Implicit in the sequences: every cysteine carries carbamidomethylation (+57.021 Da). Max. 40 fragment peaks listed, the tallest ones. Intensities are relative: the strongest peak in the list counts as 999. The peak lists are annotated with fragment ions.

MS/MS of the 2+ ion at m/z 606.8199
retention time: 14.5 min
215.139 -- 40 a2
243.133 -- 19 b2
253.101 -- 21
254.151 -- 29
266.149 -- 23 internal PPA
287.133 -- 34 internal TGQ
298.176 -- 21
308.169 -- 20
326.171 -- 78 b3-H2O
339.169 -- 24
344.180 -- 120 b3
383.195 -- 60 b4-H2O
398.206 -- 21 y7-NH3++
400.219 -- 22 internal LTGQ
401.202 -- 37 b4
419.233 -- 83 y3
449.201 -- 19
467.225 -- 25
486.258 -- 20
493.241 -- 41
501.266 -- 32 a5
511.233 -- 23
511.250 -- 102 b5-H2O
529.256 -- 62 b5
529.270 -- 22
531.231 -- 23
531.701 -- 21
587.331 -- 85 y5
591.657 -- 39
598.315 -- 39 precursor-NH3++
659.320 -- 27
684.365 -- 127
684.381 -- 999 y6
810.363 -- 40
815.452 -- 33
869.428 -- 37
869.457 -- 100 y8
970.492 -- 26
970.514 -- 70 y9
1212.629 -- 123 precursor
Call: ELTGQPPAPFR
Confidence: 99%
Runners-up: n/a
Formula: C55H85N15O16
Precursor error: -3.8 ppm
Explained intensity: 77%
Backbone bonds with an ion: 6 of 10
Source protein: Transcriptional regulatory protein SDS3 (SDS3, P40505)
Residues: 313-323
Protein's organism: Saccharomyces cerevisiae
Neutral mass: 1211.625 Da
Order not fixed by the main ion series: E1-L2, P7-A8, P9-R11

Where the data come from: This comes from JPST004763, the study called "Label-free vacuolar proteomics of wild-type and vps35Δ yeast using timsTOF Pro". The sample is from Saccharomyces cerevisiae. Vacuoles were isolated from wild-type and vps35 deletion Saccharomyces cerevisiae grown to stationary phase and analysed by label-free proteomics. The aim was to identify retromer cargoes that accumulate in vacuoles when the retromer subunit Vps35 is missing. The sample: strain: BY4741; material: isolated vacuoles; genotype: vps35 deletion; time: stationary phase. Enzyme used for proteolysis: trypsin. Spectra from timsTOF Pro.